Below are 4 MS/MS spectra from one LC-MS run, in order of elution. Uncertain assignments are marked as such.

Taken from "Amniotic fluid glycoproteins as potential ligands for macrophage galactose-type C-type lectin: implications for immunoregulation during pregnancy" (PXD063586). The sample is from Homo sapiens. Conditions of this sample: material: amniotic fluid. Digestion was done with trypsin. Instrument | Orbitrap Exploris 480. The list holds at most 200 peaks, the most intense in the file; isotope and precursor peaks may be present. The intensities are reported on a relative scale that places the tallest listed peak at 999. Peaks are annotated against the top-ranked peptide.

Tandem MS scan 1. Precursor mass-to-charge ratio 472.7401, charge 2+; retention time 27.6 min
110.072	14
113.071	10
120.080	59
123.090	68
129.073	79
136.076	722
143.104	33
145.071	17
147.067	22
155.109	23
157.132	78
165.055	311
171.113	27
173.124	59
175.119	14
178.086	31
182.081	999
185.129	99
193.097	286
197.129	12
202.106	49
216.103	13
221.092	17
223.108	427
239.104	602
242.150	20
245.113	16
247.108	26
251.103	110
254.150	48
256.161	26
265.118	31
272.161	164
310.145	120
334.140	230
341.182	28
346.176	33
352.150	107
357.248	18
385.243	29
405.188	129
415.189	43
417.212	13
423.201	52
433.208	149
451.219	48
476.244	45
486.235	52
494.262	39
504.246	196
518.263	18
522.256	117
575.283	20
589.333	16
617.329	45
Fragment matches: 136.076 (imm Y) | 157.132 (internal AI-CO) | 171.113 (internal VA) | 182.081 (y1) | 185.129 (internal AI) | 221.092 (y2-H2O) | 223.108 (a2) | 239.104 (y2) | 242.150 (internal IAG) | 247.108 (internal YT-H2O) | 251.103 (b2) | 254.150 (internal TVA-H2O) | 265.118 (internal YT) | 272.161 (internal TVA) | 334.140 (b3-H2O) | 352.150 (b3) | 385.243 (internal TVAI) | 433.208 (b4-H2O) | 451.219 (b4) | 494.262 (y5) | 504.246 (b5-H2O) | 522.256 (b5) | 617.329 (b6-H2O)
Call: SYTVAIAGY
Confidence in the match: 0.99
Protein: Complement C3 (C3, P01024) | Species: Homo sapiens

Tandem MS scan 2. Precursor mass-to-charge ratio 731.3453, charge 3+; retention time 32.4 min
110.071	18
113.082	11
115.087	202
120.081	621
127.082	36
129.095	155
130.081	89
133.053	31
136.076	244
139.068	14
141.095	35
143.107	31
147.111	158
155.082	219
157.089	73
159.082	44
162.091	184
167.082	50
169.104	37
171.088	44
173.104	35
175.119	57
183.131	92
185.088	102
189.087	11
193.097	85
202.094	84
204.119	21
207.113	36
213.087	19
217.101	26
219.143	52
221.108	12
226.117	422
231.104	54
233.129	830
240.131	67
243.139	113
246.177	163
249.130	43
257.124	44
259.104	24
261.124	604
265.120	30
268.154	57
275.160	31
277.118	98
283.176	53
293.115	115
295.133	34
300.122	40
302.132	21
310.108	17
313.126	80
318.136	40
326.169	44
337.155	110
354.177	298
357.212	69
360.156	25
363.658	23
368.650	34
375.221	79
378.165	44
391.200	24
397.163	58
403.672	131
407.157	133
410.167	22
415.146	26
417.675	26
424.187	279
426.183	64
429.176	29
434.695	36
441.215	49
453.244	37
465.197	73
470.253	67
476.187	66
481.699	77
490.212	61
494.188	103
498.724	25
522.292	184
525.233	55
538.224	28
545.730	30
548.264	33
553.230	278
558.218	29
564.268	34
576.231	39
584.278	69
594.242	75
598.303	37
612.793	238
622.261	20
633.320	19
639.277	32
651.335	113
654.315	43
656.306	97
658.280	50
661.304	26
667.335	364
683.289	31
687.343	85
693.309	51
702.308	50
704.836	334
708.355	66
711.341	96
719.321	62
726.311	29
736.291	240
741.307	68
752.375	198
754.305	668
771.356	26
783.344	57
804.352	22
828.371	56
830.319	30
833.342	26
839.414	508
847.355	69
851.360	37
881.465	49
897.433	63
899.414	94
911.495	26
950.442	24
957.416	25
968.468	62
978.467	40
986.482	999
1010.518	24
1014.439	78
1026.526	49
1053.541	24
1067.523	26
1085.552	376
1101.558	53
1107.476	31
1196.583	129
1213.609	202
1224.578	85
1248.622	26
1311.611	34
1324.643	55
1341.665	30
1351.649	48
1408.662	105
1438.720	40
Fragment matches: 120.081 (imm F) | 136.076 (imm Y) | 147.111 (y1) | 189.087 (internal ST) | 226.117 (internal PQ) | 233.129 (a2) | 257.124 (internal QQ) | 261.124 (b2) | 265.120 (internal YE-CO) | 277.118 (internal EF) | 293.115 (internal YE) | 326.169 (y5^2) | 354.177 (internal PQQ) | 357.212 (y3-H2O) | 360.156 (internal TEF-H2O) | 375.221 (y3) | 378.165 (internal TEF) | 407.157 (internal YEN) | 424.187 (b3) | 453.244 (internal PQQV) | 465.197 (internal FSTE) | 494.188 (internal YENS) | 522.292 (y4) | 525.233 (a4) | 553.230 (b4) | 598.303 (y10-H2O^2) | 633.320 (y5-H2O) | 651.335 (y5) | 687.343 (internal PQQVFS) | 726.311 (a6) | 736.291 (b6-H2O) | 752.375 (y6) | 754.305 (b6) | 833.342 (b7-H2O) | 839.414 (y7) | 851.360 (b7) | 968.468 (y8-H2O) | 986.482 (y8) | 1085.552 (y9) | 1107.476 (b9) | 1196.583 (y10-NH3) | 1213.609 (y10) | 1324.643 (y11-NH3) | 1341.665 (y11) | 1438.720 (y12)
Call: [+26.0157]-AYYENSPQQVFSTEFEVK
Confidence in the match: 0.90
Protein: Complement C3 (C3, P01024) | Species: Homo sapiens

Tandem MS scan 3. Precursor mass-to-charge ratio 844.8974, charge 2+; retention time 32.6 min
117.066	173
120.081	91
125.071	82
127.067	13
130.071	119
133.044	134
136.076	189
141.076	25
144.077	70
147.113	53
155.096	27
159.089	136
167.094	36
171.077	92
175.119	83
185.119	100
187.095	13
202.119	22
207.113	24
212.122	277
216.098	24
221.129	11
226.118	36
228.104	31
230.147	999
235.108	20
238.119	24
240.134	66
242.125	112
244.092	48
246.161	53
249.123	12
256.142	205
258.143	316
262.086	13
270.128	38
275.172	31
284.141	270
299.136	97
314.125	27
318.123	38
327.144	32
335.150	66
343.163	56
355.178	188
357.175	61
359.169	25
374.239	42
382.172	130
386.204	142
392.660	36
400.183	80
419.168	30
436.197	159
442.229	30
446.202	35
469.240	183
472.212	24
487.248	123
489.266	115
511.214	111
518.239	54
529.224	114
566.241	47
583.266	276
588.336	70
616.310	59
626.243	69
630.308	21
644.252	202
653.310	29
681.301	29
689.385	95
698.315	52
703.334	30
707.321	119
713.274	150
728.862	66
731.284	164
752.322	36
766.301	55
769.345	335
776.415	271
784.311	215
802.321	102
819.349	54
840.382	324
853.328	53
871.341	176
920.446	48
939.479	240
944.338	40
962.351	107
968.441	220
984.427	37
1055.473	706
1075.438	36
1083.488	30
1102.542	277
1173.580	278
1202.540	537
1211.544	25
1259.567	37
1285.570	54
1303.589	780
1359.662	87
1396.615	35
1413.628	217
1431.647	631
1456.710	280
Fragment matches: 117.066 (a1) | 120.081 (imm F) | 133.044 (imm C(cam)) | 175.119 (y1) | 207.113 (internal FS-CO) | 216.098 (internal SQ) | 221.129 (internal TF-CO) | 230.147 (a2) | 235.108 (internal FS) | 240.134 (b2-H2O) | 249.123 (internal TF) | 258.143 (b2) | 262.086 (internal TC[+57.0215]) | 318.123 (y2-NH3) | 335.150 (y2) | 386.204 (b3) | 419.168 (y3-NH3) | 436.197 (y3) | 469.240 (b4-H2O) | 487.248 (b4) | 566.241 (y4-NH3) | 583.266 (y4) | 616.310 (b5-H2O) | 703.334 (b6-H2O) | 707.321 (y11-H2O^2) | 752.322 (y5-NH3) | 769.345 (y5) | 840.382 (y6) | 920.446 (b8) | 968.441 (y7) | 1055.473 (y8) | 1202.540 (y9) | 1285.570 (y10-H2O) | 1303.589 (y10) | 1413.628 (y11-H2O) | 1431.647 (y11)
Call: [+57.0215]-SLQTFSQAWFTC[+57.0215]R
Confidence in the match: 0.70

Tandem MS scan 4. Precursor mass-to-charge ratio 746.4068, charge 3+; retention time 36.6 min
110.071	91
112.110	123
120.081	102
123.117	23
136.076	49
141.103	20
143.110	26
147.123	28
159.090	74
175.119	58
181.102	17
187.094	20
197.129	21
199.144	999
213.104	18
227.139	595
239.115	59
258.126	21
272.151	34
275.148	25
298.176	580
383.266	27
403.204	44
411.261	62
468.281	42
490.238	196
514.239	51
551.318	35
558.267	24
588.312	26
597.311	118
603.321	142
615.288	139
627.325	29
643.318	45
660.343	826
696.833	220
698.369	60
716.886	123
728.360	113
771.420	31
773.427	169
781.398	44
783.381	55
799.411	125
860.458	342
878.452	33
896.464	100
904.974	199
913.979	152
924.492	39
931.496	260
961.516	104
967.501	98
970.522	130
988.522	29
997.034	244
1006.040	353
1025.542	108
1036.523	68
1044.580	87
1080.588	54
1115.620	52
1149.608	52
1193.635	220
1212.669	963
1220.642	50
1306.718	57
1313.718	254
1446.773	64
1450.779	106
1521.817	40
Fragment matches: 110.071 (imm H) | 120.081 (imm F) | 175.119 (y1) | 199.144 (a2) | 227.139 (b2) | 239.115 (internal HT) | 298.176 (b3) | 383.266 (a4) | 403.204 (y3) | 411.261 (b4) | 468.281 (b5) | 490.238 (y4) | 551.318 (b6-H2O) | 588.312 (b12-H2O^2) | 603.321 (y5) | 643.318 (y6-NH3) | 660.343 (y6) | 716.886 (y14-H2O^2) | 773.427 (y7) | 860.458 (y8) | 904.974 (y18-H2O^2) | 913.979 (y18^2) | 924.492 (b9) | 931.496 (y9) | 961.516 (y19-H2O^2) | 970.522 (y19^2) | 997.034 (y20-H2O^2) | 1006.040 (y20^2) | 1025.542 (b10) | 1044.580 (y10) | 1115.620 (y11) | 1193.635 (b12) | 1212.669 (y12) | 1306.718 (b13) | 1313.718 (y13) | 1446.773 (b15-H2O) | 1450.779 (y14) | 1521.817 (y15)
Call: [+26.0157]-SLALGTFAHTPALASLGLSNNR
Confidence in the match: 0.80